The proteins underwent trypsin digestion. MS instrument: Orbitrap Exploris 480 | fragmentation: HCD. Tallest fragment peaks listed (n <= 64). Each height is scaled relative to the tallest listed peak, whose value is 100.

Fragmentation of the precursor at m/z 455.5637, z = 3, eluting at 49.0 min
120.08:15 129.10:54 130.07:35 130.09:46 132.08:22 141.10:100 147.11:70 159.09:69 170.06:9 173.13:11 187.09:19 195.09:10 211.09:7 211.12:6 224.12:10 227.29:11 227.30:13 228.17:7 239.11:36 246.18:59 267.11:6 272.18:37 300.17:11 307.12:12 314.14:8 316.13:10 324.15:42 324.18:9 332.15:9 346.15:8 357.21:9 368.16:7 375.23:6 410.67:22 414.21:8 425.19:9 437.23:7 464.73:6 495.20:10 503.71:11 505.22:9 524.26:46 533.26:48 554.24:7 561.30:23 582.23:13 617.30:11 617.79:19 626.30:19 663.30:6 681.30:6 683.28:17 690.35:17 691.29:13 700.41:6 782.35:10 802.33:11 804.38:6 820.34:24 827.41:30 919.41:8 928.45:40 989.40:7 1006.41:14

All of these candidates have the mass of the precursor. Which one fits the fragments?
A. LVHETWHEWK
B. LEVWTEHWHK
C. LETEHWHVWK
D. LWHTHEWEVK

D, i.e. LWHTHEWEVK. Count the b and y ions that match: 2 for A, 2 for B, 2 for C and 14 for D.

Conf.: 99%
Assignments: 147.11 (y1); 246.18 (y2); 375.23 (y3); 561.30 (y4); 690.35 (y5); 827.41 (y6); 414.21 (y6 2+); 928.45 (y7); 464.73 (y7 2+); 533.26 (y8 2+); 626.30 (y9 2+); 300.17 (b2); 437.23 (b3); 804.38 (b6); 129.10 (y1-H2O); 130.09 (y1-NH3); 228.17 (y2-H2O); 357.21 (y3-H2O); 524.26 (y8-H2O 2+); 617.30 (y9-H2O 2+); 617.79 (y9-NH3 2+); 272.18 (a2); 211.12 (int. HT-CO); 239.11 (int. HT); 267.11 (int. HE); 316.13 (int. EW); 324.15 (int. WH); 368.16 (int. THE); 425.19 (int. WHT); 505.22 (int. HTHE); 554.24 (int. THEW); 582.23 (int. HEWE); 159.09 (imm W)